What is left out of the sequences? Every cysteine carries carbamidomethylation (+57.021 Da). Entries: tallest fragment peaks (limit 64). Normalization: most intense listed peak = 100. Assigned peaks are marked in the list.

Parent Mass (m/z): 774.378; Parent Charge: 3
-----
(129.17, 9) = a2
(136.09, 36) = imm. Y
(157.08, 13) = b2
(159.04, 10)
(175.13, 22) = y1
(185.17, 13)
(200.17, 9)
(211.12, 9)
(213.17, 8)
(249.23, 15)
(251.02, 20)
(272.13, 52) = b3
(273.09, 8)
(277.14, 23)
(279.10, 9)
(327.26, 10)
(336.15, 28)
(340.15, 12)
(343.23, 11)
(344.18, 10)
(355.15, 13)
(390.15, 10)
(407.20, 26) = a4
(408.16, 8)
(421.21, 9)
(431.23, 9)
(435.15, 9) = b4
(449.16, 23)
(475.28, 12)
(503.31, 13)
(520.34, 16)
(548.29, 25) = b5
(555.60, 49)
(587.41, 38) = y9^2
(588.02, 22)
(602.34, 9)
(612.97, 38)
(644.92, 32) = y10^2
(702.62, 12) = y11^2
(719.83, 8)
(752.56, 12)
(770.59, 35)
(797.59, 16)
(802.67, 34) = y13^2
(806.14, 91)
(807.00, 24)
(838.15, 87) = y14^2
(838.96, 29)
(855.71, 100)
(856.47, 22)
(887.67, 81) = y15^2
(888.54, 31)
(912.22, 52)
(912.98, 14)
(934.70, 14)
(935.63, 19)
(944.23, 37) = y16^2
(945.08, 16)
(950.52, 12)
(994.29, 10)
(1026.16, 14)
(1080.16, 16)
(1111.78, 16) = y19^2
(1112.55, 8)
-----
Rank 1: VGDYLVATVDDSTHQM(+15.99)EIRR, 99%
Modifications: oxidation on M16 | Elemental formula: C97H157N29O35S | Monoisotopic mass: 2320.1118 Da | Explained intensity: 35% | Bonds covered: 11 of 19 | Observed mass: 2320.112 Da | Order not shown by the fragments: T8-V9, S12-R19

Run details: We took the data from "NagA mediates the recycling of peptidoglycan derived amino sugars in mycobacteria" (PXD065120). Sample from Mycolicibacterium smegmatis. The sample: material: whole cells; medium: Middlebrook 7H9; time: mid-exponential phase (OD600 0.8); genotype: nagA deletion mutant. Protease: trypsin. The instrument was Orbitrap Fusion. Fragment tolerance: 0.5 m/z.